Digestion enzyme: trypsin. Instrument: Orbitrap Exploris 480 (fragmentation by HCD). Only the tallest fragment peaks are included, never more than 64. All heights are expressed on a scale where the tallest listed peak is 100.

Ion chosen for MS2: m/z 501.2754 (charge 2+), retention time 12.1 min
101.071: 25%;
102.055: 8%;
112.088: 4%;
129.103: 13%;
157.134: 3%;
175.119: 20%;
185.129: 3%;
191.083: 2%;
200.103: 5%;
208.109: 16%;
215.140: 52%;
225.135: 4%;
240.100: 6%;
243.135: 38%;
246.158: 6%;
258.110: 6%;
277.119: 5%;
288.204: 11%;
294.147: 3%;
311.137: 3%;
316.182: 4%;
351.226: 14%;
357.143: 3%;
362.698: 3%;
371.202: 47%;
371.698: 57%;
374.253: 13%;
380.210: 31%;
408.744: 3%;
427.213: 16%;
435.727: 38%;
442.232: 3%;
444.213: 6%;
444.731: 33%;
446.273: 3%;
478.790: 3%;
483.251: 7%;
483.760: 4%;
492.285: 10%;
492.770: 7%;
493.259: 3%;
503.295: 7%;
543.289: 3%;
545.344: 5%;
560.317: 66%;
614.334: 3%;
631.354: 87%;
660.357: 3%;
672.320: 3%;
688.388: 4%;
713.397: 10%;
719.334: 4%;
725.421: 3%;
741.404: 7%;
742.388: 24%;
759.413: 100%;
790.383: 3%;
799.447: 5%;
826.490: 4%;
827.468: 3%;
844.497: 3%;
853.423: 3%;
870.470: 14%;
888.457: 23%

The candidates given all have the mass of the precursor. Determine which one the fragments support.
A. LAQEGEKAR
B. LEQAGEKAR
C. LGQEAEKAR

The answer is LEQAGEKAR, option B.

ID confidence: 0.99
Interpreted peaks: 175.119 = y1, 246.158 = y2, 374.253 = y3, 503.295 = y4, 560.317 = y5, 631.354 = y6, 316.182 = y6(2+), 759.413 = y7, 380.210 = y7(2+), 888.457 = y8, 444.731 = y8(2+), 243.135 = b2, 442.232 = b4, 543.289 = y5-NH3, 614.334 = y6-NH3, 741.404 = y7-H2O, 742.388 = y7-NH3, 371.202 = y7-H2O(2+), 371.698 = y7-NH3(2+), 435.727 = y8-H2O(2+), 215.140 = a2, 200.103 = internal QA, 240.100 = internal EQ-H2O, 258.110 = internal EQ, 101.071 = imm Q, 102.055 = imm E, 112.088 = imm R-NH3